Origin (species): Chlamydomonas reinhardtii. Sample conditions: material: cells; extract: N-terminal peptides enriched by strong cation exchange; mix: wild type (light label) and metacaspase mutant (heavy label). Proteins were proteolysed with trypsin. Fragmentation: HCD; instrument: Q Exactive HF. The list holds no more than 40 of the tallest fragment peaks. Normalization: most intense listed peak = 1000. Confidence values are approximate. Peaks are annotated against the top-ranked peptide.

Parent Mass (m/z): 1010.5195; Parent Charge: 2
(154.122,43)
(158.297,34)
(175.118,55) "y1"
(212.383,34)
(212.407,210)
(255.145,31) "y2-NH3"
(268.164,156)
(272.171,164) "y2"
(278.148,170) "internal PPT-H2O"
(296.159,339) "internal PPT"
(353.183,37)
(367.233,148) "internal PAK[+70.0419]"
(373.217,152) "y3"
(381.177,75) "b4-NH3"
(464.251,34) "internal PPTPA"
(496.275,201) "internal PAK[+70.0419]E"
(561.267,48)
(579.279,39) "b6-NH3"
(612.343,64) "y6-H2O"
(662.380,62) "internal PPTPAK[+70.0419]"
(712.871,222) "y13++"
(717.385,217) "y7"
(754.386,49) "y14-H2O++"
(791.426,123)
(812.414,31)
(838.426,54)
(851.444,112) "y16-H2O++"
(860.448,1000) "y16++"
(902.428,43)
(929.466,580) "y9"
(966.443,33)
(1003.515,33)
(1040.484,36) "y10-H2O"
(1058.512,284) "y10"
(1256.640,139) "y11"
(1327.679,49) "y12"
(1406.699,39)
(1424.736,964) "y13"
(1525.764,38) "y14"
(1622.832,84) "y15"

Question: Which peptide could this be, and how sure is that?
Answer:
1) QTAPPTPAK[+70.0419]EPDSGTVTPR: 0.90

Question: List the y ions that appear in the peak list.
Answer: y1, y2, y3, y7, y9, y10, y11, y12, y13, y14, y15 and y16.